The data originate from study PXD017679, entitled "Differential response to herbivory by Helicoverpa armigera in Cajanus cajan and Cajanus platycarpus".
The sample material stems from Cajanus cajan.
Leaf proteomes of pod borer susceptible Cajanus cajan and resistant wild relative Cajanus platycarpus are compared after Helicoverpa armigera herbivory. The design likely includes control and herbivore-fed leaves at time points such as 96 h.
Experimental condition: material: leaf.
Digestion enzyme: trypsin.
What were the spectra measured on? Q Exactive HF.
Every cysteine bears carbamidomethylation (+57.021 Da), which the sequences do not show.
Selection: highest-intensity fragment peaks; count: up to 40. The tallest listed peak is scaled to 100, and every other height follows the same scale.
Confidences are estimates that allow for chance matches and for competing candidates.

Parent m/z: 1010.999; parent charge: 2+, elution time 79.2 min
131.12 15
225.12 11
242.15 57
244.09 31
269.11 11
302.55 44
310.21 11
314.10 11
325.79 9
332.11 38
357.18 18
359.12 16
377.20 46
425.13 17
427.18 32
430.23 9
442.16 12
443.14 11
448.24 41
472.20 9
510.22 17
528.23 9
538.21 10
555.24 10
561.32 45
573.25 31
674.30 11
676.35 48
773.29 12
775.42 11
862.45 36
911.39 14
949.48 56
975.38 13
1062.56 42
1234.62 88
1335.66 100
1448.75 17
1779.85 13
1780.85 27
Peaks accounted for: y3 = 377.20; y4 = 448.24; y5 = 561.32; y6 = 676.35; y7 = 775.42; y8 = 862.45; y9 = 949.48; y10 = 1062.56; y12 = 1234.62; y13 = 1335.66; y14 = 1448.75; y17 = 1779.85; b2 = 242.15; b3 = 357.18; b4 = 472.20; b5 = 573.25; y4-H2O = 430.23; b2-NH3 = 225.12; b5-H2O = 555.24; int(QD) = 244.09; int(DDT-H2O) = 314.10; int(DDT) = 332.11; int(QDD) = 359.12; y17 isotope = 1780.85
Proposed peptide: IQDDTLTGDLSSVDLATEK (almost certain)
Mods: none
Calculated monoisotopic mass: 2019.9848 Da
Protein's organism: Cajanus cajan
Measured neutral mass: 2019.983 Da
Order not fixed by the main ion series: I1-Q2, G8-D9, T17-K19